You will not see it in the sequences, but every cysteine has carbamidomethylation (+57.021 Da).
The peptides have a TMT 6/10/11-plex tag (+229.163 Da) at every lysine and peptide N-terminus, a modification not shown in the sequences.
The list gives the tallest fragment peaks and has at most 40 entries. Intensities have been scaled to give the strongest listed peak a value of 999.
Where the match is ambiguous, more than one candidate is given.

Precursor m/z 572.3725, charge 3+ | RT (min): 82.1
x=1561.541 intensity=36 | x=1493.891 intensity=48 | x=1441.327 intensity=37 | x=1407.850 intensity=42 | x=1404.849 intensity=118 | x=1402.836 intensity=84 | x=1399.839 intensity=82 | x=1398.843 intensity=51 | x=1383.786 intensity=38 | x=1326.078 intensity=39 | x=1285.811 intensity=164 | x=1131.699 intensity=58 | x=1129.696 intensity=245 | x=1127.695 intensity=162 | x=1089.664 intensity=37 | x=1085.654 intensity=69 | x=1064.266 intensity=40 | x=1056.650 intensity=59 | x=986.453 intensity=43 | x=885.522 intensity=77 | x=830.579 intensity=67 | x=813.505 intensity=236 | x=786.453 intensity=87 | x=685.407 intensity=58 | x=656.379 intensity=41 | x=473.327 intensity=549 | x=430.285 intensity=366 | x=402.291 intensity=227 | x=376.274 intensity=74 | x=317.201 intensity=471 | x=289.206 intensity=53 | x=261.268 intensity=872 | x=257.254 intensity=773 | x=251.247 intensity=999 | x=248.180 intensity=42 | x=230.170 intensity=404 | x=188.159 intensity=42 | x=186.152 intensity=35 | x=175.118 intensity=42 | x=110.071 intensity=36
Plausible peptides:
#1 SIPGTTVKPK	99%
Chemical formula: C70[13C]12H142N15[15N]3O20 | Matched intensity: 40% | Source protein: Calcyclin-binding protein (MGAL_10B089095, A0A8B6CEY4) | Residues: 57-66 | Precursor neutral mass: 1714.096 Da
Labelled peaks: 230.170 whole tag, 289.206 a1, 317.201 b1, 376.274 y1, 402.291 a2, 430.285 b2, 473.327 y2, 685.407 b5, 786.453 b6, 813.505 internal-PGTTVK, 830.579 y3, 885.522 b7, 1285.811 y8

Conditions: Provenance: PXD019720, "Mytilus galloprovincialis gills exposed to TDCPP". organism=Mytilus galloprovincialis. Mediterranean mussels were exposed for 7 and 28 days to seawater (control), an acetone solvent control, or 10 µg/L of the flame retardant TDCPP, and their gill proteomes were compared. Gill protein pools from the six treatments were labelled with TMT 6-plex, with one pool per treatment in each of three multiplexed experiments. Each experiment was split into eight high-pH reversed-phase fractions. The sample: run type: fraction series; material: gills; mixed conditions: control, solvent control (acetone) and TDCPP 10 µg/L at 7 and 28 days; extract: high pH reversed-phase peptide fraction; fraction: fraction 8. The digest was prepared with trypsin. Run on LTQ Orbitrap Elite.